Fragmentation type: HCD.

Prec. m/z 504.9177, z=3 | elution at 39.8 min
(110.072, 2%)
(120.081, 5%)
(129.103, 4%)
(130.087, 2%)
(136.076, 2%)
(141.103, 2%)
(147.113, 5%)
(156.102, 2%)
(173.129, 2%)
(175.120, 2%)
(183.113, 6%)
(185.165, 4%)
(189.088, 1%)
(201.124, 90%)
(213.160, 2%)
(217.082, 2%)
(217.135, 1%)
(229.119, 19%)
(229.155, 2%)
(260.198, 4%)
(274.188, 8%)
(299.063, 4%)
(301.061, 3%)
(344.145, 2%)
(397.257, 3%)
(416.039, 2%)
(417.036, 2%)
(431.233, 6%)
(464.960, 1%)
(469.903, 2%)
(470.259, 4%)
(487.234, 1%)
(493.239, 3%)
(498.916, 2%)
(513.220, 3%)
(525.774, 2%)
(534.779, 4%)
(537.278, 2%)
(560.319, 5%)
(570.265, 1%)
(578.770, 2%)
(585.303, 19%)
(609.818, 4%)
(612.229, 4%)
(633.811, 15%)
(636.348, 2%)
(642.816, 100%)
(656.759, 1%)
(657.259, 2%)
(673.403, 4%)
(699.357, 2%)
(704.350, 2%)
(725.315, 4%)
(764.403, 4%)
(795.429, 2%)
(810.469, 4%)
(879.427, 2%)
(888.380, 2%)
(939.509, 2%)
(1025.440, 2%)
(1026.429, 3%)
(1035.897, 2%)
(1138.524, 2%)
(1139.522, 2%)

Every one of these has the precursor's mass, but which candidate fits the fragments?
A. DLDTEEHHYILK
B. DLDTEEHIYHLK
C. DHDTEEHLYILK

Option B.

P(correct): 99%
Annotated peaks: 642.816: y10 2+ | 201.124: a2 | 585.303: y9 2+ | 229.119: b2 | 633.811: y10-H2O 2+ | 560.319: y4 | 147.113: y1 | 260.198: y2 | 673.403: y5 | 534.779: y8 2+ | 129.103: y1-H2O | 470.259: y7 2+ | 810.469: y6 | 397.257: y3 | 699.357: y11 2+ | 110.072: Imm-H | 130.087: y1-NH3 | 939.509: y7 | 344.145: b3 | 525.774: y8-H2O 2+ | 136.076: Imm-Y | 498.916: precursor-H2O 3+ | 217.082: internal DT | 189.088: internal DT-CO